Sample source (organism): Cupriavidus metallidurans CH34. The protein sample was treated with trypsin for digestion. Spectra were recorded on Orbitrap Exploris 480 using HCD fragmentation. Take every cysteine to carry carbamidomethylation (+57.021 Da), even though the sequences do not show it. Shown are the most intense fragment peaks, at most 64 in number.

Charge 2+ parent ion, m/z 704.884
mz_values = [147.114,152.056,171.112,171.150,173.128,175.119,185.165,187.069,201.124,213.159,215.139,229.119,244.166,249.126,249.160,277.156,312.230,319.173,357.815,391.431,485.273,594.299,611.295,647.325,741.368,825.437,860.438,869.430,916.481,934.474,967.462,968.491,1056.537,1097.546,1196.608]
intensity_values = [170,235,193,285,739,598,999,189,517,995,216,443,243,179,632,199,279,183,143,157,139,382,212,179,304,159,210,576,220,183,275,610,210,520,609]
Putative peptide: VIVEVQFFQSGR
Confidence in the match: 0.99
Calculated mass: 1407.7510 Da; Bond coverage: 8 of 11; Taxon: Cupriavidus metallidurans; Precursor neutral mass: 1407.753 Da; Order not fixed by the main ion series: V1-I2, F8-Q9, S10-G11
Assigned peaks:
* 175.12 = y1
* 319.17 = y3
* 594.30 = y5
* 741.37 = y6
* 869.43 = y7
* 968.49 = y8
* 1097.55 = y9
* 1196.61 = y10
* 213.16 = b2
* 312.23 = b3
* 185.17 = a2
* 201.12 = int(VE-CO)
* 229.12 = int(VE)